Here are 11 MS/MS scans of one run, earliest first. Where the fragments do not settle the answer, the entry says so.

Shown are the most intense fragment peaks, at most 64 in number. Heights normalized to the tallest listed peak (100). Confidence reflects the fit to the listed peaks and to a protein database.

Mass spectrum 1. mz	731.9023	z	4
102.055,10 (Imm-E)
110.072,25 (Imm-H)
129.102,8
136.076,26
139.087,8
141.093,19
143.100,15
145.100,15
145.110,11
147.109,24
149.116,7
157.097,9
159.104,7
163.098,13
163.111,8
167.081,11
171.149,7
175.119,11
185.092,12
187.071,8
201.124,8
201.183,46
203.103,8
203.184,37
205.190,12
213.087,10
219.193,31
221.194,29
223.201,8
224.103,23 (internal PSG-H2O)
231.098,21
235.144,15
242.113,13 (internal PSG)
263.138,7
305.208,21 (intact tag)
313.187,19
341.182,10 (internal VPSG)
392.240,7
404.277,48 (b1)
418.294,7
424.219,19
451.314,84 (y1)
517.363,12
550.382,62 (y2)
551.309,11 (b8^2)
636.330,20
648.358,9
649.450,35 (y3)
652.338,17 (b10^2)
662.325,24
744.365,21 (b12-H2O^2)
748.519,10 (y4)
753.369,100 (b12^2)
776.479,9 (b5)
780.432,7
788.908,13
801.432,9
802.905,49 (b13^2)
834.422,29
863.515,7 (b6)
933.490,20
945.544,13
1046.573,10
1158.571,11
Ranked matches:
1) (itraq8)-VTTVASHTSDSDVPSGVTEVVVK(itraq8) at M+2 - 0.99
Mods: an iTRAQ 8-plex tag on the N-terminus and an iTRAQ 8-plex tag on K23
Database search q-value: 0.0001
Source protein: Clusterin (CLU, P10909)
Residues: 386-408

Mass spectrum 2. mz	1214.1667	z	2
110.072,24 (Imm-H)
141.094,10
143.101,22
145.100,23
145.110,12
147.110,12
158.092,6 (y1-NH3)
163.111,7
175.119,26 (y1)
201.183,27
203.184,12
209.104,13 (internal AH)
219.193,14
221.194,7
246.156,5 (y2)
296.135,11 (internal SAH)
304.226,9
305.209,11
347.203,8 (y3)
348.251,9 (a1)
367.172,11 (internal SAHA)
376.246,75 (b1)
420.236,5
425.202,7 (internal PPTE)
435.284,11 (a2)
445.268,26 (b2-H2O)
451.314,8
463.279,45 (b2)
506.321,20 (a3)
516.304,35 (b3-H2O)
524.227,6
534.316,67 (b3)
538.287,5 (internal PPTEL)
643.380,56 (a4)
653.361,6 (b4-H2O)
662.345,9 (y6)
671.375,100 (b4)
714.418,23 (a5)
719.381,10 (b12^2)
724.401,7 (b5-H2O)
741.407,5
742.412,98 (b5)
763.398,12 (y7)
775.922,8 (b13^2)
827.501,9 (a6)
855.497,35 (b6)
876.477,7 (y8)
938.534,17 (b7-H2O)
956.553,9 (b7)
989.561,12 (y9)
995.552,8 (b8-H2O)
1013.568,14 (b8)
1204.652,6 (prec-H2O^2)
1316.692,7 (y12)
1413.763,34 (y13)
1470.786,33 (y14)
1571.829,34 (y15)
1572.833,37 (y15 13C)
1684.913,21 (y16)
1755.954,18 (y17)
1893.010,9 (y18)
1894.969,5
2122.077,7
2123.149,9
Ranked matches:
1) (itraq8)-ASAHAITGPPTELITSEVTAR at M+1 - 0.99
Mods: an iTRAQ 8-plex tag on the N-terminus
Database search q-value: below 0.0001
Source protein: Collagen alpha-1(XIV) chain (COL14A1, Q05707)
Residues: 347-367

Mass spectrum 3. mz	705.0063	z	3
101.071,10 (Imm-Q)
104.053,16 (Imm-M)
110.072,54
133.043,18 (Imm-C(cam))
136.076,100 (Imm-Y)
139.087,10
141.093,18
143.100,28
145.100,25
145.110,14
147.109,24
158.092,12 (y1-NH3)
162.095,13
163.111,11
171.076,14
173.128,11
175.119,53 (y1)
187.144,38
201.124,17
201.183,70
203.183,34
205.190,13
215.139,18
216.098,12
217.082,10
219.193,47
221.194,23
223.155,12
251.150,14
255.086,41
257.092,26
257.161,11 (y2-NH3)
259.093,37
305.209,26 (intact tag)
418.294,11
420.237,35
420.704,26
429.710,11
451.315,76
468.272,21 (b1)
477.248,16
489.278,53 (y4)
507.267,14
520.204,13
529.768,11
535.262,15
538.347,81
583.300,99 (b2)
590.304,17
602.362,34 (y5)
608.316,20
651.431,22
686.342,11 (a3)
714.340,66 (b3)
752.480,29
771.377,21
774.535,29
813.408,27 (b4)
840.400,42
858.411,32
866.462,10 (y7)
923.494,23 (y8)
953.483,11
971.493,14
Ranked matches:
1) (itraq8)-YDMVTDC(cam)GYTISQVR at M+1 - 0.99
Mods: an iTRAQ 8-plex tag on the N-terminus and carbamidomethylation on C7
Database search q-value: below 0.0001
Source protein: Olfactomedin-like protein 3 (OLFML3, Q9NRN5)
Residues: 129-143

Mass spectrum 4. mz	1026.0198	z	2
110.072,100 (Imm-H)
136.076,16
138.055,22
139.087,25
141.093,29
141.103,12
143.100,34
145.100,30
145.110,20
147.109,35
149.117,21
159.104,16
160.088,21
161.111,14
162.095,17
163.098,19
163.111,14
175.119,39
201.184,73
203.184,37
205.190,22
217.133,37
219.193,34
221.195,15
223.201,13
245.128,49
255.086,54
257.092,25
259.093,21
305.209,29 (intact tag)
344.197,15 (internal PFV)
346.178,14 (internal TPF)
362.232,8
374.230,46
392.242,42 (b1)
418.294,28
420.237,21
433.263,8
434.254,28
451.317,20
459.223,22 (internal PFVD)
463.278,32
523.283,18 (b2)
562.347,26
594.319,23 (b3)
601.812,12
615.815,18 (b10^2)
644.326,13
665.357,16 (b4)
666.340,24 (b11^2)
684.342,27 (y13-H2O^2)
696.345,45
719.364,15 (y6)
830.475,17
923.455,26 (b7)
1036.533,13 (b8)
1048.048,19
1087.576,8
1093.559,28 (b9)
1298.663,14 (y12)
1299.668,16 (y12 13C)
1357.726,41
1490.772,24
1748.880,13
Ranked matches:
1) (itraq8)-SMAASGNLGHTPFVDEL at M+1 - 0.99
Mods: an iTRAQ 8-plex tag on the N-terminus
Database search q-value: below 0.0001
Source protein: Cytochrome b-c1 complex subunit 2, mitochondrial (UQCRC2, P22695)
Residues: 437-453

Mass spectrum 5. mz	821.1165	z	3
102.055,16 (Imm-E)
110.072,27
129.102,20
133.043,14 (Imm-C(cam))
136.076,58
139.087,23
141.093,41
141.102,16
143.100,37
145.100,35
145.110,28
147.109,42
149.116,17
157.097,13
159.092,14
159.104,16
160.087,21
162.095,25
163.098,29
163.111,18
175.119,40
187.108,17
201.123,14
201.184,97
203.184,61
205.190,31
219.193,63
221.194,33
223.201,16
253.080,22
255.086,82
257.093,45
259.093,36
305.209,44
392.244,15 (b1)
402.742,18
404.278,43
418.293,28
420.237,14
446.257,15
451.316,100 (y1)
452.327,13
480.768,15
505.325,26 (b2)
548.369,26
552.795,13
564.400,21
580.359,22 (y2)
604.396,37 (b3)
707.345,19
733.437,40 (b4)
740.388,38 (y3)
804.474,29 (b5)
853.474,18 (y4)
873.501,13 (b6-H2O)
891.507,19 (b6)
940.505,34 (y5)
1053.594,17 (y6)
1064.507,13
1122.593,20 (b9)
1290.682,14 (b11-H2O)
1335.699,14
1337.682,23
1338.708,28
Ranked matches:
1) (itraq8)-SLVEASSSGVSVLSLC(cam)EK(itraq8) at M+1 - 0.99
Mods: an iTRAQ 8-plex tag on the N-terminus, carbamidomethylation on C16 and an iTRAQ 8-plex tag on K18
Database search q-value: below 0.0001
Source protein: Proliferation-associated protein 2G4 (PA2G4, Q9UQ80)
Residues: 34-51

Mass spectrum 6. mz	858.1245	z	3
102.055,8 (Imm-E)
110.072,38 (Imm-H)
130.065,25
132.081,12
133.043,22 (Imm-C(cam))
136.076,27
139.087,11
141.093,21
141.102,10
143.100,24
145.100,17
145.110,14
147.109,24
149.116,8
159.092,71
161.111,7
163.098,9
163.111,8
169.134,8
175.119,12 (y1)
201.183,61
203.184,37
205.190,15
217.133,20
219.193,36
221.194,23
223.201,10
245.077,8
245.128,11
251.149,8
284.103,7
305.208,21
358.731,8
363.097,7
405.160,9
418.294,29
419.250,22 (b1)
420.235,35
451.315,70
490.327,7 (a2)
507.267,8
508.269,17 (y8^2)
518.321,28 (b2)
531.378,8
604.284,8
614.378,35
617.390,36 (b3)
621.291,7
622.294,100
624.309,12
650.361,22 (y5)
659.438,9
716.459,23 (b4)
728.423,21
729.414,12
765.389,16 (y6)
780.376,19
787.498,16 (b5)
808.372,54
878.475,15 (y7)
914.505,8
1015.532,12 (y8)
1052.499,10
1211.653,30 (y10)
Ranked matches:
1) (itraq8)-NVVVAC(cam)ENGLPVHLDQSIFR at M+1 - 0.80
2) (itraq8)-NVVVAC(cam)EN(deam)GLPVHLDQSIFR - 0.15
Source protein: Angiogenin (ANG, P03950)
Residues: 126-145

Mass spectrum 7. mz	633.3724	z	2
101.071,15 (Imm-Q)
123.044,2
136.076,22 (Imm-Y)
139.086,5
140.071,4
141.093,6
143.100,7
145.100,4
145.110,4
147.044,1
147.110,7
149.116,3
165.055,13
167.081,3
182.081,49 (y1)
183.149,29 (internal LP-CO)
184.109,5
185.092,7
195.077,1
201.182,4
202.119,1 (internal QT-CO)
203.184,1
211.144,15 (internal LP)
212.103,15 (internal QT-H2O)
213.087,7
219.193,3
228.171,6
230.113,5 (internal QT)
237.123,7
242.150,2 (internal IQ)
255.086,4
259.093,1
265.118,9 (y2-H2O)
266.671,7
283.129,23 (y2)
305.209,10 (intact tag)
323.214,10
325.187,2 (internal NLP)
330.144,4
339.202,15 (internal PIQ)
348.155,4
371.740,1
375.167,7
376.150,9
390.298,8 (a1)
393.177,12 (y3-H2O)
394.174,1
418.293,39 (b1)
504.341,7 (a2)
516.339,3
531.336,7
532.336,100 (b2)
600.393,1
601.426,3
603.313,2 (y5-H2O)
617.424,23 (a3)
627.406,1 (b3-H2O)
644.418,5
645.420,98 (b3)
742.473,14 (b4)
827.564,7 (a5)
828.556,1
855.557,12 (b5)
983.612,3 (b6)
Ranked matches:
1) (itraq8)-INLPIQTY - 0.99
Mods: an iTRAQ 8-plex tag on the N-terminus
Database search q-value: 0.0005
Source protein: Desmin (DES, P17661)
Residues: 416-423

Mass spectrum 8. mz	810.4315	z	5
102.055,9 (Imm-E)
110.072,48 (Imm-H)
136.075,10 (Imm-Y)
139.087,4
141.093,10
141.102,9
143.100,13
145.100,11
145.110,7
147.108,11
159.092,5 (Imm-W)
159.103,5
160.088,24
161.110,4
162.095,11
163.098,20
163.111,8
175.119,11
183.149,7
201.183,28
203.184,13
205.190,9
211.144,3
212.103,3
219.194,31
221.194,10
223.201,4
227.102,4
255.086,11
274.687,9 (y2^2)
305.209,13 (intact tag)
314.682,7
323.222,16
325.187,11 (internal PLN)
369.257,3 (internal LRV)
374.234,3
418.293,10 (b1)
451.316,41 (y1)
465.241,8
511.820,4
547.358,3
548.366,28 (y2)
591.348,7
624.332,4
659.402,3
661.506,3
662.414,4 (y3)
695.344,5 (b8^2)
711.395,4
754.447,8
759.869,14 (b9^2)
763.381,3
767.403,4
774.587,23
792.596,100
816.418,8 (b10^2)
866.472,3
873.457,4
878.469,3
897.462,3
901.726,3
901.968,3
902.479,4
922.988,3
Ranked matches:
1) (itraq8)-IWHHSFYNELRVAPEEHPTLLTEAPLNPK(itraq8) at M+1 - 0.50
2) (itraq8)-IWHHSFYNELRVAPEEHPTLLTEAPLN(deam)PK(itraq8) - 0.15

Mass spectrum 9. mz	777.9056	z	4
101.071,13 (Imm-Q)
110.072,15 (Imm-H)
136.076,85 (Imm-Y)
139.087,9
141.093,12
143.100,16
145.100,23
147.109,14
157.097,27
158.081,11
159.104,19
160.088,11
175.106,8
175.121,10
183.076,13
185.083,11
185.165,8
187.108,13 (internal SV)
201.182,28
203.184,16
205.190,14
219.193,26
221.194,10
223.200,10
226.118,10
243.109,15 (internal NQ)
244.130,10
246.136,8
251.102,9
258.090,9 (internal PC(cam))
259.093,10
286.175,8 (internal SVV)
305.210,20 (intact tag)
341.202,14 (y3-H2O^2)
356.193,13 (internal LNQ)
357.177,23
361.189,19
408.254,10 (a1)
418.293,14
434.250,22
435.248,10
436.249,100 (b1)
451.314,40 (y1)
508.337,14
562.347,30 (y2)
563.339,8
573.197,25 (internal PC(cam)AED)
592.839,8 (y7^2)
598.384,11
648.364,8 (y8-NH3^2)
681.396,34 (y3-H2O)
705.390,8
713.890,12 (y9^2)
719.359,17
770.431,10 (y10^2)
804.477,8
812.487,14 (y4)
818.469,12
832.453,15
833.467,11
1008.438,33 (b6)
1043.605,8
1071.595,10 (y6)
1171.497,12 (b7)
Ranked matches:
1) (itraq8)-MPC(cam)AEDYLSVVLNQLC(cam)VLHE(-h2o)K(itraq8) - 0.90
Mods: an iTRAQ 8-plex tag on the N-terminus, carbamidomethylation on C3, carbamidomethylation on C16, dehydration on E20 and an iTRAQ 8-plex tag on K21
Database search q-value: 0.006
Source protein: Albumin (ALB, P02768)
Residues: 470-490

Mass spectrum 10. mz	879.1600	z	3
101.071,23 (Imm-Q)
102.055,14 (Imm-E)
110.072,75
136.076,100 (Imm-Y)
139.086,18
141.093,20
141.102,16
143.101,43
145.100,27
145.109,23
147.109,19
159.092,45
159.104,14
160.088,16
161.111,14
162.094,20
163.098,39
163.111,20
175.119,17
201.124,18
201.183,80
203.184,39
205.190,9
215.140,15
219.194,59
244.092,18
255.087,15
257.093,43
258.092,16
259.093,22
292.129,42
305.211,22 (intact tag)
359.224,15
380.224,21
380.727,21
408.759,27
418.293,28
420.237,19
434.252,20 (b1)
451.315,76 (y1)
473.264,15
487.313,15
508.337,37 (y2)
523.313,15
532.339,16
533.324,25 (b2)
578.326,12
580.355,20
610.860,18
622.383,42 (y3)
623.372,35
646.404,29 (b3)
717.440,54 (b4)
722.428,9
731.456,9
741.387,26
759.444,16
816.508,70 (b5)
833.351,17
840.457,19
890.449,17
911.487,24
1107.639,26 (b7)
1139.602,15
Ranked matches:
1) (itraq8)-EVIAVYQLFVETTDVNGK(itraq8) at M+2 - 0.65
2) (itraq8)-EVIAVYQLFVETTDVN(deam)GK(itraq8) at M+1 - 0.30
Source protein: Cadherin-13 (CDH13, P55290)
Residues: 206-223

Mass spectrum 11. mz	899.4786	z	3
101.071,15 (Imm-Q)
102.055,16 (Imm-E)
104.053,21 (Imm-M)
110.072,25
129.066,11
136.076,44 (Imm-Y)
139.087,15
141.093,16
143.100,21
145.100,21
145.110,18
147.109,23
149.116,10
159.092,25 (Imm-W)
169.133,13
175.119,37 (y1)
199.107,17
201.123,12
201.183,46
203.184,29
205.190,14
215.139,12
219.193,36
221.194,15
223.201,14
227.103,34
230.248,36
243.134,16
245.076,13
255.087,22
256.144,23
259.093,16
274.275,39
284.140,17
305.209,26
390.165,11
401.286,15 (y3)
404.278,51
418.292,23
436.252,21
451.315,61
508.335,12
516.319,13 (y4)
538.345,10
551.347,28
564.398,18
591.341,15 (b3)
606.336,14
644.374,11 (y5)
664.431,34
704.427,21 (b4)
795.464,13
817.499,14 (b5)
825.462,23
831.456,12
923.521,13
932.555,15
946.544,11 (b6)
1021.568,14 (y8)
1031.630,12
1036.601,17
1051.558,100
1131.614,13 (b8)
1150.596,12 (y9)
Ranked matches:
1) (itraq8)-GQTLLEGQPWMETYLQDILR at M+1 - 0.99
Mods: an iTRAQ 8-plex tag on the N-terminus
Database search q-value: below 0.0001
Source protein: Collagen alpha-6(VI) chain (COL6A6, A6NMZ7)
Residues: 1200-1219

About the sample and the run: The biological material was derived from Homo sapiens. Sample details: material: uterosacral ligament connective tissue. The protease used was trypsin. Measured on Q Exactive.